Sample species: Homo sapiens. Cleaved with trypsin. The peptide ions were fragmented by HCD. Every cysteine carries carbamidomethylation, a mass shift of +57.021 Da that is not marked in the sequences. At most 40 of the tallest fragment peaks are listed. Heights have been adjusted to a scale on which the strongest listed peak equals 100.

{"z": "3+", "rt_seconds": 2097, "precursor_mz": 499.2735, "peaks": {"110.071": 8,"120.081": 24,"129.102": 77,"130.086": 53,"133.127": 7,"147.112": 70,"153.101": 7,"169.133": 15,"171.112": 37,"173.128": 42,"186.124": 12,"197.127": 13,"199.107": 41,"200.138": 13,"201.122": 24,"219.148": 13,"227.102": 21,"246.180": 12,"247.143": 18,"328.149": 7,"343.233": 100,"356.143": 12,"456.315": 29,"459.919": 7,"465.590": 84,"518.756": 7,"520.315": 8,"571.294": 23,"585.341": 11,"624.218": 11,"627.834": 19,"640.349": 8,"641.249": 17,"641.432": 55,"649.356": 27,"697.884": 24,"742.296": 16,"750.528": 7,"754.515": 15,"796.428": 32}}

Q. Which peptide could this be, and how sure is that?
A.
1. TPEENGNLGKIPVK, very strong

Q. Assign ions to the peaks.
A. 147.112 is y1, 246.180 is y2, 343.233 is y3, 456.315 is y4, 641.432 is y6, 754.515 is y7, 520.315 is y10^2, 649.356 is y12^2, 697.884 is y13^2, 465.590 is y13^3, 199.107 is b2, 328.149 is b3, 742.296 is b7, 129.102 is y1-H2O, 130.086 is y1-NH3, 640.349 is y12-H2O^2, 171.112 is a2, 169.133 is int. PV-CO, 186.124 is int. GK, 197.127 is int. PV, 227.102 is int. PE, 356.143 is int. PEE, 641.249 is int. PEENGN